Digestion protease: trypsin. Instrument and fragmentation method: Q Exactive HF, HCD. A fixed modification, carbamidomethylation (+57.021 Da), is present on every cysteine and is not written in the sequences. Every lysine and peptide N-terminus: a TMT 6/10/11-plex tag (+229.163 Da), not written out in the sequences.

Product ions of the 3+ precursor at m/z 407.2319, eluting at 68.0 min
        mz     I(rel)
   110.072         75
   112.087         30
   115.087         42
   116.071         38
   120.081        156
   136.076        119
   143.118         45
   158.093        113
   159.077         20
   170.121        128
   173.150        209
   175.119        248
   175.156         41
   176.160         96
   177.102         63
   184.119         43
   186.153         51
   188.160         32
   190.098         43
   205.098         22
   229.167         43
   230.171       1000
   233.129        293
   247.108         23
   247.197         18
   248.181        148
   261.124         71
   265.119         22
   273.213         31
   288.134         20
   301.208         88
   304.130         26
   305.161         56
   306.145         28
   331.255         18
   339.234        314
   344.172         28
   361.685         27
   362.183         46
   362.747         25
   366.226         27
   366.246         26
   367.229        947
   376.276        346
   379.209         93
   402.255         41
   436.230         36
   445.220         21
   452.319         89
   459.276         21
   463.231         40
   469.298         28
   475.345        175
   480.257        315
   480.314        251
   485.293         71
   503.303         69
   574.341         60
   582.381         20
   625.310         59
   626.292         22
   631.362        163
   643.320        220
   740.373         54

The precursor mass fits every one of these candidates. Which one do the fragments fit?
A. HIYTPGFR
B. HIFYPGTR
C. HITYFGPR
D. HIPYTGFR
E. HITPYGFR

D, peptide HIPYTGFR. Tally of matched b and y ions: 6 for A, 5 for B, 5 for C, 8 for D and 6 for E.

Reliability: 0.99
Assignments: 175.119: y1 +R; 379.209: y3 +GF; 480.257: y4 +T; 643.320: y5 +Y; 740.373: y6 +P; 367.229: b1 +H; 184.119: b1++; 480.314: b2 +I; 158.093: y1-NH3; 305.161: y2-NH3; 362.183: y3-NH3; 463.231: y4-NH3; 625.310: y5-H2O; 626.292: y5-NH3; 361.685: y6-H2O++; 339.234: a1; 452.319: a2; 159.077: TG internal; 177.102: GF-CO internal; 205.098: GF internal; 233.129: PY-CO internal; 247.108: YT-H2O internal; 261.124: PY internal; 265.119: YT internal; 288.134: TGF-H2O internal; 306.145: TGF internal; 110.072: immonium H; 112.087: immonium R-NH3; 120.081: immonium F; 136.076: immonium Y; 230.171: cleaved tag